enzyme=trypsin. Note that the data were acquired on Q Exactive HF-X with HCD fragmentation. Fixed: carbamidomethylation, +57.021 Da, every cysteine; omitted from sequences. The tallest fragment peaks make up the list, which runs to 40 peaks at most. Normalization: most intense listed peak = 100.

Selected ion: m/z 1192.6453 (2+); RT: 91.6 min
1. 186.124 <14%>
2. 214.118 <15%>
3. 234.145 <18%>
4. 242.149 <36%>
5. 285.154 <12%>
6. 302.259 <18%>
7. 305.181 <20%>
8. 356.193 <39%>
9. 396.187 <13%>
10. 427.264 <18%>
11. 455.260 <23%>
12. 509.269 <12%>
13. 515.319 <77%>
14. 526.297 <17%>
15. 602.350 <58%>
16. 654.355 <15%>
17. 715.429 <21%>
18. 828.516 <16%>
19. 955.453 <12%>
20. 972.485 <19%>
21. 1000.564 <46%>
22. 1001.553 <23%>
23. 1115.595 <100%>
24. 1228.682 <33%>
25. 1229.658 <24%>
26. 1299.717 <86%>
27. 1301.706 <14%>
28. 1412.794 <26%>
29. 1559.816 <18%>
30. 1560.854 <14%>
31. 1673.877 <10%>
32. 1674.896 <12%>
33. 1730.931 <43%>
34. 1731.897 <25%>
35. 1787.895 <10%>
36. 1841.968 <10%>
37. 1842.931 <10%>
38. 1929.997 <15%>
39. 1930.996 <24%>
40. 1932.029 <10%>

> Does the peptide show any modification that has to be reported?
Yes. To be listed: deamidation on N13.

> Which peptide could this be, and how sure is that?
LQNVAQGNFIALN(deam)GDILSPLASK [0.98]

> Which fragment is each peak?
mz,ion
234.145,y(2)
305.181,y(3)
515.319,y(5)
602.350,y(6)
715.429,y(7)
828.516,y(8)
1000.564,y(10)
1115.595,y(11)
1228.682,y(12)
1299.717,y(13)
1412.794,y(14)
1730.931,y(17)
242.149,b(2)
356.193,b(3)
455.260,b(4)
526.297,b(5)
654.355,b(6)
972.485,b(9)
1841.968,y(18)-NH3
509.269,b(5)-NH3
955.453,b(9)-NH3
427.264,a(4)
186.124,internal NV-CO
214.118,internal NV
285.154,internal NVA

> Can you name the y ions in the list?
y2, y3, y5, y6, y7, y8, y10, y11, y12, y13, y14 and y17.

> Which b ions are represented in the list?
b2, b3, b4, b5, b6 and b9.

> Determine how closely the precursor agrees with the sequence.
Error in ppm: +0.6 (calculated m/z 1192.6446).